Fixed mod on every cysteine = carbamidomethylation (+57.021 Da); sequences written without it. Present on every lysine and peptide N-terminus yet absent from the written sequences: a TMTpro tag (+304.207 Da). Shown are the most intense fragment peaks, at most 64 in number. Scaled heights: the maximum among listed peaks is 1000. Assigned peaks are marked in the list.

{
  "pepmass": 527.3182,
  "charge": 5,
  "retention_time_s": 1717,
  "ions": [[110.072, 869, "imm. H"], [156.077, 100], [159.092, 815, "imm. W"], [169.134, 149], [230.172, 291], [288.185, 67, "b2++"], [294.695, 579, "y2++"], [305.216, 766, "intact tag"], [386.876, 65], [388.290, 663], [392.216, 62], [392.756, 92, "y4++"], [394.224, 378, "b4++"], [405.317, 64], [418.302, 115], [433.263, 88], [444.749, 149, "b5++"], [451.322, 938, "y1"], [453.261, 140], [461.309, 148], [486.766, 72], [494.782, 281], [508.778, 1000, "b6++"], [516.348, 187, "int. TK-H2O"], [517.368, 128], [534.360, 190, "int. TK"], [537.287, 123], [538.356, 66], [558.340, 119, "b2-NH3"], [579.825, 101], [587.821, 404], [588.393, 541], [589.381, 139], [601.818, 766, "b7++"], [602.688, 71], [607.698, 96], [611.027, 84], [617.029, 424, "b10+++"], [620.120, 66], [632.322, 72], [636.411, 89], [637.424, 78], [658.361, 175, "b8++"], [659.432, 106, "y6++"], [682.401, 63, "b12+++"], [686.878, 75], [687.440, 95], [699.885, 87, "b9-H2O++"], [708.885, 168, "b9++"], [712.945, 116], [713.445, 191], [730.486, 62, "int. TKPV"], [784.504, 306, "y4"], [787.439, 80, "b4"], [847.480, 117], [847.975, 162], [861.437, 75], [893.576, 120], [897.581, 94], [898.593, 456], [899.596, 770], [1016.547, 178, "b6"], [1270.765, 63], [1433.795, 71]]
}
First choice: RNPDTQWITKPVHK (firm)
Error: +4.4 ppm
Explained intensity: 56%
Bond coverage: 10 of 13
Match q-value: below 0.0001
Source protein: Large ribosomal subunit protein eL15 (Rpl15, Q9CZM2)
Position in protein: 144-157
Neutral mass: 2631.555 Da
Residues whose order the peaks leave open: R1-N2, P3-D4, P11-V12

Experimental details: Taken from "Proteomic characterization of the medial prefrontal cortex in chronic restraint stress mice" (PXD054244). Species sampled: Mus musculus. Conditions of this sample: material: medial prefrontal cortex. Digest: trypsin. Spectra were acquired on Orbitrap Fusion Lumos.